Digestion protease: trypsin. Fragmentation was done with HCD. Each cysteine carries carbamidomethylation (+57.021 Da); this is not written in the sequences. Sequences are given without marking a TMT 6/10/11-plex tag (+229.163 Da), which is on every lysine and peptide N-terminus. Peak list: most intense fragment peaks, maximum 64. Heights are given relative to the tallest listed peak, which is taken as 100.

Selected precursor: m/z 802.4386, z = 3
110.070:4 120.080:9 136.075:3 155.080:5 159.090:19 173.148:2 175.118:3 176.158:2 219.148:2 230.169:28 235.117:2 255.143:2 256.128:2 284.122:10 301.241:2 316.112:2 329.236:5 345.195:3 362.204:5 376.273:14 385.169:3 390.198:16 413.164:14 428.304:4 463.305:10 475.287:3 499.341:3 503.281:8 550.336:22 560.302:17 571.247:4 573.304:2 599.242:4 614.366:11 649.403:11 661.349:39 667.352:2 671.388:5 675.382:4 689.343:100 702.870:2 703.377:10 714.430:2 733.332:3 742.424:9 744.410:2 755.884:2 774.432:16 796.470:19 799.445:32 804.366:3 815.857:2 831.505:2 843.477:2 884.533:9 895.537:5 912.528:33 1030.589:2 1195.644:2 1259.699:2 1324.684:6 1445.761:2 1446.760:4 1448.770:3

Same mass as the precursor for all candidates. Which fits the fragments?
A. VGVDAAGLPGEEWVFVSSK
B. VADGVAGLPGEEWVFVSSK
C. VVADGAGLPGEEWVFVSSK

C
Matches among the b and y ions: 13 for A, 13 for B and 16 for C.

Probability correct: 0.99
Peak annotations: 661.349 y9-H2O²⁺; 912.528 b8; 799.445 b7; 230.169 tag ion; 550.336 y3; 159.090 immonium W; 796.470 y5; 376.273 y1; 413.164 internal PGEE; 649.403 y4; 614.366 b4; 463.305 y2; 284.122 internal PGE; 884.533 a8; 120.080 immonium F; 742.424 b6; 1324.684 b12; 895.537 y6; 671.388 b5; 329.236 b1; 155.080 internal PG; 428.304 b2; 599.242 internal PGEEW; 499.341 b3; 714.430 a6; 301.241 a1; 316.112 internal GEE; 1195.644 b11